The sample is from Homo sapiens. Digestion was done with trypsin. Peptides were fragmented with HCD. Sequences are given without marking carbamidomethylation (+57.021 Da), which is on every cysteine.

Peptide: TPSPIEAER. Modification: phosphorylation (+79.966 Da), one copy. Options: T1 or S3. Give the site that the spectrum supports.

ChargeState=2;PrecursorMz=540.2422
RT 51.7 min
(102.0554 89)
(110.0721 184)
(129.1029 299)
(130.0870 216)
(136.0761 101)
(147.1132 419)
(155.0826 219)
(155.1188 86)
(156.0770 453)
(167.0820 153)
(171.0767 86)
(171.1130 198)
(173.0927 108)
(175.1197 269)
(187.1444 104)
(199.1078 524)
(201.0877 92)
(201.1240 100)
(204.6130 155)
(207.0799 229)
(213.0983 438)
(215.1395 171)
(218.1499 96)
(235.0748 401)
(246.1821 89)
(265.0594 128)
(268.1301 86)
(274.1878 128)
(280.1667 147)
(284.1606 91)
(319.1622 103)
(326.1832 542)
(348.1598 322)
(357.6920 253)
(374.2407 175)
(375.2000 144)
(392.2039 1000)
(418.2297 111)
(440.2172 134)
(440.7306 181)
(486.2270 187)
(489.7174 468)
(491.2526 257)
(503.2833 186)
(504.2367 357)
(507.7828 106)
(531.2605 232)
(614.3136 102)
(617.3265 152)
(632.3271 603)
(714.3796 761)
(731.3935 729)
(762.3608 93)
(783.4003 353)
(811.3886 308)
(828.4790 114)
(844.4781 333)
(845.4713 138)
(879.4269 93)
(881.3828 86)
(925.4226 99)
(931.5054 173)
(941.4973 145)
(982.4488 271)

The site is S3, that is, TPS[Phospho]PIEAER. The ions b2 at 199.1078, y8(2+) at 489.7174 and y7 at 881.3828 fit S3 and not T1.

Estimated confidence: 99%
Assignments: y7-H3PO4(2+) 392.20, y6 714.38, b2 199.11, y8(2+) 489.72, y4 504.24, y7-H3PO4 783.40, y1 175.12, parent-H3PO4(2+) 491.25, y6(2+) 357.69, a2 171.11, y4-H2O 486.23, y8-H3PO4(2+) 440.73, y5 617.33, y3 375.20, imm(E) 102.06, b3-H3PO4 268.13, y7 881.38